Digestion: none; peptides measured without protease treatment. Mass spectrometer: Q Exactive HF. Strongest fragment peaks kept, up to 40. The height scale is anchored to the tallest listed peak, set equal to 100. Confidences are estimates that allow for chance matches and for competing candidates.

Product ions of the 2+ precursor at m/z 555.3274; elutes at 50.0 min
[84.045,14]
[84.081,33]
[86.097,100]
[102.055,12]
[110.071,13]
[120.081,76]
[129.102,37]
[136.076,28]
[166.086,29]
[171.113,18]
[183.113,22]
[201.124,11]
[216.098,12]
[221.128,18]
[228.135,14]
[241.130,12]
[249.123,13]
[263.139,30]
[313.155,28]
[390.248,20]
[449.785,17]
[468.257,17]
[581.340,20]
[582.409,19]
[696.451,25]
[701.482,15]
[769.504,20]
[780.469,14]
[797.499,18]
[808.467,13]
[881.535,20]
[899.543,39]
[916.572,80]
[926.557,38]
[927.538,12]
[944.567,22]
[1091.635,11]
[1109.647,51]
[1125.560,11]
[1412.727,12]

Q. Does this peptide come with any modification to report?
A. No reportable modification.

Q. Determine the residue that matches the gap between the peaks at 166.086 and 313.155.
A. The spacing of 147.069 matches phenylalanine (F), whose residue mass is 147.068.

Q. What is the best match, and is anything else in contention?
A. RIKAINTFF (secure)

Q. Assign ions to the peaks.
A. imm. K-NH3 84.081; imm. L/I 86.097; imm. F 120.081; y_1 166.086; y_2 313.155; b_7-H2O++ 390.248; b_5 582.409; b_6 696.451; a_7 769.504; b_7-NH3 780.469; b_7 797.499; a_8 916.572; b_8-H2O 926.557; b_8-NH3 927.538; b_8 944.567; parent 1109.647

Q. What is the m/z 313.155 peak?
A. The signal at m/z 313.155 corresponds to y_2, namely the last 2 residues (FF), charge 1+.

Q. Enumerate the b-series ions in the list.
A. b5, b6, b7 and b8.